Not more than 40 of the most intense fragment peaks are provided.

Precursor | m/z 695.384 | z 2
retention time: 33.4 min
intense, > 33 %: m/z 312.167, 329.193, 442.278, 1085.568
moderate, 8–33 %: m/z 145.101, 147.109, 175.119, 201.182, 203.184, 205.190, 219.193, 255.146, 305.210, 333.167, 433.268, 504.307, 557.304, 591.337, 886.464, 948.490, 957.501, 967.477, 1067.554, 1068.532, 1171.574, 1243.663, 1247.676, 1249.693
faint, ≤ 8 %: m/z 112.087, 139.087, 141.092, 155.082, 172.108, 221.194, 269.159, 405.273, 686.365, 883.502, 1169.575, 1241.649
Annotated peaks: y1 = 175.119, y3 = 329.193, y4 = 442.278, y5 = 557.304, y8 = 886.464, y9 = 957.501, b1 = 433.268, b2 = 504.307, b3 = 591.337, b6 = 948.490, y3-NH3 = 312.167, a1 = 405.273, int. PG = 155.082, imm(R-NH3) = 112.087, whole tag = 305.210
Assignment: (itraq8)-QASLEDIPGR - high, 99%
Modifications: an iTRAQ 8-plex tag on the N-terminus | Calculated monoisotopic mass: 1388.7566 Da | Explained intensity: 55% | Cleavages seen: 7 of 9 | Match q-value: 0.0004 | Protein match: Latexin (LXN, G1DGD9) | Protein's organism: Capra hircus | Measured neutral mass: 1388.753 Da | Stretches of unproven order: L4-E5, P8-G9

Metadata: The biological material was derived from Capra hircus. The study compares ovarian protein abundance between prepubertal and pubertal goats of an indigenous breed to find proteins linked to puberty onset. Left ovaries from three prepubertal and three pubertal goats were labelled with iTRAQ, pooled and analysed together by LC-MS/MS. Experimental condition: strain: Anhui white goat; material: ovary; itraq mix: prepubertal and pubertal ovaries. Proteolytic enzyme: trypsin. Spectra from Q Exactive HF.